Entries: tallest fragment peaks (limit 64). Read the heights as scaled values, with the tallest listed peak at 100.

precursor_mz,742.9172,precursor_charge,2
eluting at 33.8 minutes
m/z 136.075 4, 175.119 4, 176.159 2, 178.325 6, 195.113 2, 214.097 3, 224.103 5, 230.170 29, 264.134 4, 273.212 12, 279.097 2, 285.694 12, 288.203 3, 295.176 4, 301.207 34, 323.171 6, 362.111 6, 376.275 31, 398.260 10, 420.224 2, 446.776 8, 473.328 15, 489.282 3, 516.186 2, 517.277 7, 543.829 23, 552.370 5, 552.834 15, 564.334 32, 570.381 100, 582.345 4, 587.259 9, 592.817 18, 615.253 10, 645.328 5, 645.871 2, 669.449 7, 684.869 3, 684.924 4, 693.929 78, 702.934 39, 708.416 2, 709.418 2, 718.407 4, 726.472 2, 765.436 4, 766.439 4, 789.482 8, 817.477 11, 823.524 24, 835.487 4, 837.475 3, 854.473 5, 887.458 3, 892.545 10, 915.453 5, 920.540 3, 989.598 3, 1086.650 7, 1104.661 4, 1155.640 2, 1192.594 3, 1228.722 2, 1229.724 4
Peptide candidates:
- [TMT6plex]-APPS[Phospho]PGVPPK[TMT6plex]: firm
Molecular formula: C60[13C]8H112N13[15N]2O19P
Matched intensity: 71%
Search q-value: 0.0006
Protein match: Striated muscle-specific serine/threonine-protein kinase (Speg, Q62407)
Location: 16-25
Stretches of unproven order: P3-S4
Labelled peaks: internal PP (195.113) | cleaved tag (230.170) | a1 (273.212) | b1 (301.207) | internal PPS[Phospho] (362.111) | y1 (376.275) | b2 (398.260) | y7-H3PO4²⁺ (446.776) | y2 (473.328) | internal PPS[Phospho]PG (516.186) | y9-H3PO4²⁺ (543.829) | y3-H2O (552.370) | b4-H3PO4 (564.334) | y3 (570.381) | y9²⁺ (592.817) | internal PPS[Phospho]PGV (615.253) | y4 (669.449) | precursor-H3PO4²⁺ (693.929) | b6-H3PO4 (718.407) | y5 (726.472) | b7-H3PO4 (817.477) | y6 (823.524) | a7 (887.458) | y7-H3PO4 (892.545) | b7 (915.453) | y8-H3PO4 (989.598) | y9-H3PO4 (1086.650)

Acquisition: This one is from Mus musculus. Recorded for this sample: strain: C57BL/6J; material: quadriceps muscle; extract: TiO2 phosphopeptide enrichment (acetyl-lysine flow-through); sex: female; mixed groups: young, aged, aged + Corylin, pooled reference. The digest was prepared with trypsin. Instrument for these spectra: Orbitrap Fusion Lumos.